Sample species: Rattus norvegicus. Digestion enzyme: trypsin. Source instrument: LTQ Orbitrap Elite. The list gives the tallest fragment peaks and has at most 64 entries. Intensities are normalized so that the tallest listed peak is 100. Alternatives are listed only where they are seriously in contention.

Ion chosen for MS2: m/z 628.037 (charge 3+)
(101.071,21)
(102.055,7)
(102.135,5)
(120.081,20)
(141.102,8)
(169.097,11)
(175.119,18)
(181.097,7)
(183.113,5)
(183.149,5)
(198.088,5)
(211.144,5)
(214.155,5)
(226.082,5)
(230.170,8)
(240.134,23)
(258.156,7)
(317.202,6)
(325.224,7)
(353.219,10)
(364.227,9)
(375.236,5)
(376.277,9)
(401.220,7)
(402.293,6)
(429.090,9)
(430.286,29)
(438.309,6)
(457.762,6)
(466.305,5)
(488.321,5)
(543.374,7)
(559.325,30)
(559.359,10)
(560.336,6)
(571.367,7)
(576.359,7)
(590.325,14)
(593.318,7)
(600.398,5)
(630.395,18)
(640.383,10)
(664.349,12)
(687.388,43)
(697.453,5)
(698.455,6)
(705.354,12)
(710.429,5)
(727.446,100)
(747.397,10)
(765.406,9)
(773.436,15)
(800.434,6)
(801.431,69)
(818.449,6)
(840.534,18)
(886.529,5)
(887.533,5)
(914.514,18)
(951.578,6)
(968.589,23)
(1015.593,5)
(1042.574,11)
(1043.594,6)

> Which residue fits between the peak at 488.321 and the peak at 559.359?
Gap of 71.038 observed, consistent with residue mass 71.037 for alanine (A).

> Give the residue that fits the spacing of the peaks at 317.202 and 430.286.
They sit 113.084 apart, and that matches leucine or isoleucine (L/I) (residue mass 113.084).

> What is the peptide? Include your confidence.
* [+229.1629]-SLEQNIQLPAALLSR - 0.99

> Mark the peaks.
727.446 (y7), 801.431 (b5), 687.388 (b4), 559.325 (b3), 430.286 (b2), 240.134 (int. PAA), 968.589 (y9), 101.071 (immonium Q), 175.119 (y1), 630.395 (y6), 914.514 (b6), 840.534 (y8), 773.436 (a5), 1042.574 (b7), 169.097 (int. PA), 353.219 (int. LPAA), 559.359 (y5), 364.227 (y7(2+)), 141.102 (int. PA-28), 230.170 (cleaved tag), 102.055 (immonium E), 317.202 (b1), 402.293 (a2), 466.305 (int. PAALL), 183.149 (int. LP-28), 375.236 (y3), 488.321 (y4), 211.144 (int. LP)

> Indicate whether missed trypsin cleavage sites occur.
None present.